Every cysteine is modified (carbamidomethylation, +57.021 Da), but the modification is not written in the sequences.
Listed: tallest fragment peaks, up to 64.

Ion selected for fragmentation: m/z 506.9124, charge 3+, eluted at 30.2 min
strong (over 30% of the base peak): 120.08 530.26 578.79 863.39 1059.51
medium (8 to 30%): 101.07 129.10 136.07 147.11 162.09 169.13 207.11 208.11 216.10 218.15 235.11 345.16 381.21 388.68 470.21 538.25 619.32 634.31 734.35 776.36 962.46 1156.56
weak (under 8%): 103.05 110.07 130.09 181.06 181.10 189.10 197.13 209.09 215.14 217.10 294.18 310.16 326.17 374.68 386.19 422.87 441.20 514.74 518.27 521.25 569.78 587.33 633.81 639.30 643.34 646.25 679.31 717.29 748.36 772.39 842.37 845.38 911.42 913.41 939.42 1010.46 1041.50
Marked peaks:
- y(1) +K, 147.11
- y(2) +A, 218.15
- y(3) +Y, 381.21
- y(4) +H, 518.27
- y(5) +T, 619.32
- y(5)²⁺, 310.16
- y(6) +D, 734.35
- y(7) +E, 863.39
- y(8) +V, 962.46
- y(9) +P, 1059.51
- y(9)²⁺, 530.26
- y(10) +P, 1156.56
- y(10)²⁺, 578.79
- y(10)³⁺, 386.19
- b(2) +FS, 235.11
- y(1)-H2O, 129.10
- y(1)-NH3, 130.09
- y(7)-H2O, 845.38
- y(9)-H2O, 1041.50
- y(9)-H2O²⁺, 521.25
- y(10)-H2O²⁺, 569.78
- y(11)-H2O²⁺, 633.81
- y(11)-NH3²⁺, 634.31
- b(2)-H2O, 217.10
- b(3)-H2O, 345.16
- a(2), 207.11
- PV-CO internal, 169.13
- PV internal, 197.13
- SQ internal, 216.10
- PPV internal, 294.18
- PVE internal, 326.17
- PVED internal, 441.20
- PPVED internal, 538.25
- PPVEDT internal, 639.30
- PVEDTH internal, 679.31
- immonium Q, 101.07
- immonium H, 110.07
- immonium F, 120.08
- immonium Y, 136.07
Proposed peptide: FSQPPVEDTHYAK
Certainty: 0.99
Formula: C69H99N17O22 | Precursor mass error: +0.2 ppm | Intensity explained: 79% | From protein: SAM domain-containing protein (KIW84_052208, A0A9D4WM32) | Location: 189-201 | Order not shown by the fragments: F1-S2

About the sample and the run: Species of origin: Lathyrus oleraceus. Recorded for this sample: material: chloroplast membrane fraction; extract: sucrose gradient membrane fraction, in-gel tryptic digest. Proteins were cut into peptides with trypsin. Instrument | Orbitrap Eclipse.